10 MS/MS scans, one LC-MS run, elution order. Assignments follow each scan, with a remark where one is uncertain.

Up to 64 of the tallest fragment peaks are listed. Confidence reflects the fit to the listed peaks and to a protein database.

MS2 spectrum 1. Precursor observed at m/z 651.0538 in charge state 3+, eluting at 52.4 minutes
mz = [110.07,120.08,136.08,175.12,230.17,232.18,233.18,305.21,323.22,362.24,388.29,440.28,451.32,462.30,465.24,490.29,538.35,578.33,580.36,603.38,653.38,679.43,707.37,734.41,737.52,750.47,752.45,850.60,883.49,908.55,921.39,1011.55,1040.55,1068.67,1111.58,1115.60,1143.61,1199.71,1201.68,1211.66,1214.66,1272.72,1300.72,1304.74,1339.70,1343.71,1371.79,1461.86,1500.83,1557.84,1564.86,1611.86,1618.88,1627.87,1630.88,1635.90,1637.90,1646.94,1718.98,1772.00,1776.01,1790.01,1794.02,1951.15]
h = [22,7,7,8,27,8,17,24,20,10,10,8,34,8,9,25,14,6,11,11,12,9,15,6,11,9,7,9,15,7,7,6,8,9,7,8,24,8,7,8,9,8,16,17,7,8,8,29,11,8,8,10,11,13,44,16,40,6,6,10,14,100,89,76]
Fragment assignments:
- y1+, 451.32
- y2+, 538.35
- y3+, 653.38
- y4+, 752.45
- y5+, 883.49
- b1+, 737.52
- b2+, 850.60
- b3+, 1068.67
- b4+, 1199.71
- b7+, 1500.83
- p+, 1951.15
- whole tag, 305.21
Peptide matches:
1. [TMTpro]-K[TMTpro]IW[Dioxidation]MVDSK[TMTpro] (prob. 40%)

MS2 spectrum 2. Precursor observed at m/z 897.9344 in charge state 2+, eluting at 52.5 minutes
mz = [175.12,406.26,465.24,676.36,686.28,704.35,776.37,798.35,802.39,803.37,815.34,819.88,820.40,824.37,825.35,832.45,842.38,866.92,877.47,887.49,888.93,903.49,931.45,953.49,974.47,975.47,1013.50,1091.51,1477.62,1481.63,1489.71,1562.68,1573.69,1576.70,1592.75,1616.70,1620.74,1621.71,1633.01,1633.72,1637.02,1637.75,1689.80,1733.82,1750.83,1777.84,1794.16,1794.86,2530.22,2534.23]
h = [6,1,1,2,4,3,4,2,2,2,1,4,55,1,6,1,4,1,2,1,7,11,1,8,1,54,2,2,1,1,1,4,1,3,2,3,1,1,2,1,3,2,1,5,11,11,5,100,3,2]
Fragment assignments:
- y1+, 175.12
- y7+, 820.40
- y10+, 1091.51
- b1+, 406.26
- b3+, 704.35
- b6+, 975.47
- b11+, 1489.71
- b12+, 1620.74
- y7-H2O+, 802.39
- y7-NH3+, 803.37
- a3+, 676.36
- a12+, 1592.75
- p-H2O++, 888.93
- p+, 1794.86
Peptide matches:
1. [TMTpro]-TFEGVDPQTTSMR, carrying a sodium ion in place of a proton (+21.982 Da) at an undetermined site (prob. 40%)

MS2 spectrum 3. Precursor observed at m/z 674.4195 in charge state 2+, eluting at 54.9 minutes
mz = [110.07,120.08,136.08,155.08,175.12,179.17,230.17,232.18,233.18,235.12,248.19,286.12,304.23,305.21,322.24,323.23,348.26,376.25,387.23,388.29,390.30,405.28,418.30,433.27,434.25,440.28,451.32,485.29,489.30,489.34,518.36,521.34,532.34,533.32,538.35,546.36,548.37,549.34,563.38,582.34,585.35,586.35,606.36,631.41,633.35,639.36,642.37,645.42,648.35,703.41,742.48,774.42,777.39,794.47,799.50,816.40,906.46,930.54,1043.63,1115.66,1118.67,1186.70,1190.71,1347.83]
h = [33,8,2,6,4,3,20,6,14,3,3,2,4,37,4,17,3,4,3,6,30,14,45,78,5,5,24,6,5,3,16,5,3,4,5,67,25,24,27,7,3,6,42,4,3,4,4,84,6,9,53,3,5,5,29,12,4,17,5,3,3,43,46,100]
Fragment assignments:
- y1+, 451.32
- y2+, 548.37
- y3+, 645.42
- y4+, 742.48
- y5+, 799.50
- y6+, 930.54
- b1+, 418.30
- b2+, 549.34
- b3+, 606.36
- b4+, 703.41
- a1+, 390.30
- a2+, 521.34
- p+, 1347.83
- int(MGP), 286.12
- whole tag, 305.21
Peptide matches:
1. [TMTpro]-LMGPPPK[TMTpro] (prob. 99%)
Formula: C50[13C]14H108N10[15N]4O14S
Calculated mass: 1346.8241 Da
Share of listed intensity explained: 49%
Bonds covered: 6 of 6

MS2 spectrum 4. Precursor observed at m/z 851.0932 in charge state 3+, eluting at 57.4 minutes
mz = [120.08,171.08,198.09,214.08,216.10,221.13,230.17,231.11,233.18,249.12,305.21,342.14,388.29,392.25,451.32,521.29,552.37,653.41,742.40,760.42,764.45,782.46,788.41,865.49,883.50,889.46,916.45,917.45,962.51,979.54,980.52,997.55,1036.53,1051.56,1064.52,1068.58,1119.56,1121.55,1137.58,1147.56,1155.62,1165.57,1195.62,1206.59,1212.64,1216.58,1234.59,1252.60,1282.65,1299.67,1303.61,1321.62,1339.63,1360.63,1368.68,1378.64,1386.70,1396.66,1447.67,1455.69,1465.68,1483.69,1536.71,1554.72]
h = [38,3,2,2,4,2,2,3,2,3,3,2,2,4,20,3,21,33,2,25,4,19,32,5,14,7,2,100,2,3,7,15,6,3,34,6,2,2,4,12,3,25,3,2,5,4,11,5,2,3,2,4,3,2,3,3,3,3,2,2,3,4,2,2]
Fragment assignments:
- y1+, 451.32
- y2+, 552.37
- y3+, 653.41
- y4+, 782.46
- y5+, 883.50
- y6+, 997.55
- y7+, 1068.58
- y8+, 1155.62
- y9+, 1212.64
- y10+, 1299.67
- y11+, 1386.70
- b1+, 392.25
- b2+, 521.29
- b5+, 788.41
- b6+, 917.45
- b7+, 1064.52
- b8+, 1165.57
- b9+, 1252.60
- b10+, 1339.63
- b11+, 1396.66
- b12+, 1483.69
- b13+, 1554.72
- y4-H2O+, 764.45
- y5-H2O+, 865.49
- y6-H2O+, 979.54
- y6-NH3+, 980.52
- y7-NH3+, 1051.56
- y9-NH3+, 1195.62
- y10-NH3+, 1282.65
- y11-H2O+, 1368.68
- b8-H2O+, 1147.56
- b9-H2O+, 1234.59
- b10-H2O+, 1321.62
- b11-H2O+, 1378.64
- b12-H2O+, 1465.68
- b13-H2O+, 1536.71
- a5+, 760.42
- a6+, 889.46
- a7+, 1036.53
- a8+, 1137.58
- a12+, 1455.69
- int(NT-H2O), 198.09
- int(NT), 216.10
- int(FT-CO), 221.13
- int(FT-H2O), 231.11
- int(FT), 249.12
- immonium F, 120.08
- whole tag, 305.21
Peptide matches:
1. [TMTpro]-SEN[Ammonia-loss]GLEFTSSGSANTETTK[TMTpro] (prob. 70%)

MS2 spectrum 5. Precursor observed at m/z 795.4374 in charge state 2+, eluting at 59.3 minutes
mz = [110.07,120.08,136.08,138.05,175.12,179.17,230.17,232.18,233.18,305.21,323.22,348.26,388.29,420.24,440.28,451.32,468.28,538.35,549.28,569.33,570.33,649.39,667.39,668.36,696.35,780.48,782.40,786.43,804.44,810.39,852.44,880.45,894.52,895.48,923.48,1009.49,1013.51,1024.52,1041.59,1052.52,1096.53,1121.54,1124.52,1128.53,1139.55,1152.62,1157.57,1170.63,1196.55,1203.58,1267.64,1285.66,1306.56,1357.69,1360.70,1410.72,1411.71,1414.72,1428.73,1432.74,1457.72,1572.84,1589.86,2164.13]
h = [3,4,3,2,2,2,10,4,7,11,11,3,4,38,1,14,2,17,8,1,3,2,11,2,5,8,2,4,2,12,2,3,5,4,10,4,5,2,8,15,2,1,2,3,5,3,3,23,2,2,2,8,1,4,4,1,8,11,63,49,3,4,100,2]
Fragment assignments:
- y1+, 451.32
- y2+, 538.35
- y3+, 667.39
- y4+, 780.48
- y5+, 894.52
- y6+, 1041.59
- y7+, 1170.63
- b1+, 420.24
- b2+, 549.28
- b3+, 696.35
- b4+, 810.39
- b5+, 923.48
- b6+, 1052.52
- b7+, 1139.55
- y3-H2O+, 649.39
- y7-H2O+, 1152.62
- b7-H2O+, 1121.54
- a3+, 668.36
- a4+, 782.40
- a5+, 895.48
- a6+, 1024.52
- p-H2O++, 786.43
- p+, 1589.86
- immonium F, 120.08
- whole tag, 305.21
Peptide matches:
1. [TMTpro]-N[Deamidated]EFNLESK[TMTpro] (prob. 99%)
Formula: C58[13C]14H114N12[15N]4O23
Calculated mass: 1588.8594 Da
Share of listed intensity explained: 56%
Bonds covered: 7 of 7

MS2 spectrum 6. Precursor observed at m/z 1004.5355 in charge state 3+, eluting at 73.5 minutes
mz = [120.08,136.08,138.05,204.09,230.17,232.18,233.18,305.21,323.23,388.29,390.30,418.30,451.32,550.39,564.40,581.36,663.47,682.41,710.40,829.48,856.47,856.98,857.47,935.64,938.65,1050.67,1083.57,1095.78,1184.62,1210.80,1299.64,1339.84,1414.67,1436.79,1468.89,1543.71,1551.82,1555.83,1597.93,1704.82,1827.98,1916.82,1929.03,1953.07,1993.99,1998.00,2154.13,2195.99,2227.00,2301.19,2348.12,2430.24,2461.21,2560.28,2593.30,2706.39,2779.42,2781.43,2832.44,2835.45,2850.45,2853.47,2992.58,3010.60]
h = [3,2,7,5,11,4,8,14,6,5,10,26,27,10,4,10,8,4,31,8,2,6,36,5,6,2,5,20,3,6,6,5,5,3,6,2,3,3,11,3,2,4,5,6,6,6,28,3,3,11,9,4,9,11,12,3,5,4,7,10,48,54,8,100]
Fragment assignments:
- y1+, 451.32
- y2+, 550.39
- y3+, 663.47
- y4+, 1095.78
- y5+, 1210.80
- y6+, 1339.84
- y7+, 1468.89
- y8+, 1597.93
- y9++, 856.98
- y10+, 1827.98
- y11+, 1929.03
- b1+, 418.30
- b2+, 581.36
- b3+, 710.40
- b4+, 857.47
- b6+, 1083.57
- b7+, 1184.62
- b8+, 1299.64
- b9+, 1414.67
- b10+, 1543.71
- b13+, 1916.82
- a1+, 390.30
- a3+, 682.41
- a4+, 829.48
- immonium F, 120.08
- immonium Y, 136.08
- whole tag, 305.21
Peptide matches:
1. [TMTpro]-IYEFPETDDEEEN[Deamidated]K[TMTpro]LVK[TMTpro] (prob. 99%)
Formula: C117[13C]21H214N22[15N]6O45
Calculated mass: 3010.5845 Da
Share of listed intensity explained: 39%
Bonds covered: 15 of 16

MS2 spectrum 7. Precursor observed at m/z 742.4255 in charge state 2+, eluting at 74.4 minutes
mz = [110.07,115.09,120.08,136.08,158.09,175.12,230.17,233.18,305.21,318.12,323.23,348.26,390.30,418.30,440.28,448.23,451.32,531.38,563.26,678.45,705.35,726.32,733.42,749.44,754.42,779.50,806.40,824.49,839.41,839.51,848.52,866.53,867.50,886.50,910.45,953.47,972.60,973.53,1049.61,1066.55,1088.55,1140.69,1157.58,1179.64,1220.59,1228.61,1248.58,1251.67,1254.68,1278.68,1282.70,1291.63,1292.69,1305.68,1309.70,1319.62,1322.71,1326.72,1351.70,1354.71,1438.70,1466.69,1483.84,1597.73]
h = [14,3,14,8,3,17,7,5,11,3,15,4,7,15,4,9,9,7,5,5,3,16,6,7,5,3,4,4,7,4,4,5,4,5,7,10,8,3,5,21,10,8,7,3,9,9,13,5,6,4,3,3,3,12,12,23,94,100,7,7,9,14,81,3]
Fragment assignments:
- y1+, 175.12
- y6+, 705.35
- y7+, 806.40
- y8+, 953.47
- y9+, 1066.55
- b1+, 418.30
- b2+, 531.38
- b3+, 678.45
- b4+, 779.50
- b5+, 866.53
- y1-NH3+, 158.09
- b5-H2O+, 848.52
- a1+, 390.30
- p-H2O++, 733.42
- p+, 1483.84
- immonium F, 120.08
- whole tag, 305.21
Peptide matches:
1. [TMTpro]-ILFTSLNSER (prob. 99%)
Formula: C60[13C]7H111N15[15N]2O20
Calculated mass: 1482.8367 Da
Share of listed intensity explained: 29%
Bonds covered: 6 of 9

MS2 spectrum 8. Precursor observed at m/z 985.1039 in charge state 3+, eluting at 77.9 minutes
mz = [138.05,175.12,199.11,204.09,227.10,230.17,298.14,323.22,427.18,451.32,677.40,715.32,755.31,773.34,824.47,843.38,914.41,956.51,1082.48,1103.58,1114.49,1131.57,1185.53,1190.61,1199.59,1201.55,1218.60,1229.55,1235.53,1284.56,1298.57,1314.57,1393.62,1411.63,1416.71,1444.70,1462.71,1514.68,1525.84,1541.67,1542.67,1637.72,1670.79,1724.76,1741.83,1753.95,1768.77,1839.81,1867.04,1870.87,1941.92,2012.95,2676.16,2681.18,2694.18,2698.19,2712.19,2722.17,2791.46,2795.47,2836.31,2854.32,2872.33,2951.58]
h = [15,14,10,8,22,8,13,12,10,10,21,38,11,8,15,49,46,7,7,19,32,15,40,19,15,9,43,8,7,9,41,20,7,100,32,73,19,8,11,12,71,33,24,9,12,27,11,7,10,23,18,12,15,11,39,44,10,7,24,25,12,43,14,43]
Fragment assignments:
- y1+, 175.12
- y6+, 715.32
- y8+, 843.38
- y9+, 914.41
- y11+, 1114.49
- y12+, 1185.53
- y13+, 1314.57
- y14+, 1411.63
- y16+, 1637.72
- y17+, 1724.76
- b5+, 1082.48
- b6+, 1229.55
- b9+, 1542.67
- b11+, 1768.77
- b12+, 1839.81
- y7-NH3+, 755.31
- y14-H2O+, 1393.62
- b3-H3PO4+, 677.40
- b4-H3PO4+, 824.47
- b6-H3PO4+, 1131.57
- b7-H3PO4+, 1218.60
- b7-H2O+, 1298.57
- b9-H3PO4+, 1444.70
- b11-H3PO4+, 1670.79
- b12-H3PO4+, 1741.83
- b13-H3PO4+, 1870.87
- b14-H3PO4+, 1941.92
- b15-H3PO4+, 2012.95
- a6+, 1201.55
- a9+, 1514.68
- int(PE-CO), 199.11
- int(PE), 227.10
- int(PEA), 298.14
- int(EPEA), 427.18
Peptide matches:
1. [TMTpro]-RFS[Phospho]FC[Carbamidomethyl]FSPEPEAEAAAGPGPC[Carbamidomethyl]ER (prob. 90%)
Formula: C119[13C]7H187N32[15N]2O42PS2
Calculated mass: 2952.2897 Da
Share of listed intensity explained: 62%
Bonds covered: 11 of 22

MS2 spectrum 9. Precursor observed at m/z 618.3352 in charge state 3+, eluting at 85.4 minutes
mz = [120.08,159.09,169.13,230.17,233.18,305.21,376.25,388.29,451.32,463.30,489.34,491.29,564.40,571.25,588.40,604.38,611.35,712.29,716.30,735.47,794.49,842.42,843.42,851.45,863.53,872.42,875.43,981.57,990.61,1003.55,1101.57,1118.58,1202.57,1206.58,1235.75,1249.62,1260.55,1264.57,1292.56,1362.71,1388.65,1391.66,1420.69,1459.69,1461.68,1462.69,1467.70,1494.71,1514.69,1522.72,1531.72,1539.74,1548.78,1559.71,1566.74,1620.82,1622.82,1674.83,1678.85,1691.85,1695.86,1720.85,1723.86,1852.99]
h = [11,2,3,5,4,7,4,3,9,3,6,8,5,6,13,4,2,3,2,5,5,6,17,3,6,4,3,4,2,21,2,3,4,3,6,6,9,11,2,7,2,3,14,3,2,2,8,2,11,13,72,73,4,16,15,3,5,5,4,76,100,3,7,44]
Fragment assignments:
- y1+, 451.32
- y2+, 611.35
- y6+, 981.57
- y7+, 1118.58
- y8+, 1249.62
- y9+, 1362.71
- b1+, 491.29
- b2+, 604.38
- b4+, 872.42
- a1+, 463.30
- p+, 1852.99
- immonium W, 159.09
- whole tag, 305.21
Peptide matches:
1. [TMTpro]-WLMDGTVLC[Carbamidomethyl]K[TMTpro] plus a sodium ion in place of a proton (+21.982 Da), site not determined (prob. 40%)

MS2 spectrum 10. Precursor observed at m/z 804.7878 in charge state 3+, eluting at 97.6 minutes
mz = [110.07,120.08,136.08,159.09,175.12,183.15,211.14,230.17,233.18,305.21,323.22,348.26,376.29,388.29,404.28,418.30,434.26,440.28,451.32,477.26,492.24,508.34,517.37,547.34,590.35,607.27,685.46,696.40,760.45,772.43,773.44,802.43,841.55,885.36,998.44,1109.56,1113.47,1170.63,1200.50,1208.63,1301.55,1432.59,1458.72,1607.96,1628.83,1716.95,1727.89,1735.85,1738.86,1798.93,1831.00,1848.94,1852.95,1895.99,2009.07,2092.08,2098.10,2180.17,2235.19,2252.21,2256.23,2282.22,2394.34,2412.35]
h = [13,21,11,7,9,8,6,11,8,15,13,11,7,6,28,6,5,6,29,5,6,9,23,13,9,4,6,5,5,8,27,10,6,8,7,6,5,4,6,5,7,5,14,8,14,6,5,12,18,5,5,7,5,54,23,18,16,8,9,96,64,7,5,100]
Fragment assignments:
- y1+, 451.32
- y3+, 696.40
- y6+, 1109.56
- y7+, 1208.63
- y9+, 1458.72
- y11+, 1628.83
- y12+, 1727.89
- y13+, 1798.93
- y14+, 1895.99
- y15+, 2009.07
- b1+, 404.28
- b2+, 517.37
- b4+, 685.46
- b6+, 841.55
- b13+, 1716.95
- b14+, 1831.00
- a1+, 376.29
- p+, 2412.35
- immonium Y, 136.08
- whole tag, 305.21
Peptide matches:
1. [TMTpro]-VLPAVGISYVVYENMK[TMTpro] and a sodium ion in place of a proton (+21.982 Da), position not fixed by the fragments (prob. 90%)

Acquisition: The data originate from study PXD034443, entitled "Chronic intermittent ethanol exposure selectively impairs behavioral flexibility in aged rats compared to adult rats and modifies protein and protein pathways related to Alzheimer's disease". Taxon: Rattus norvegicus. Recorded for this sample: material: hippocampus; time: aged (70 weeks old at start); tmt mix: ethanol gavage and water gavage rats; fraction: 18. Protein digestion was performed with trypsin. Tandem mass spectra were obtained on Q Exactive HF.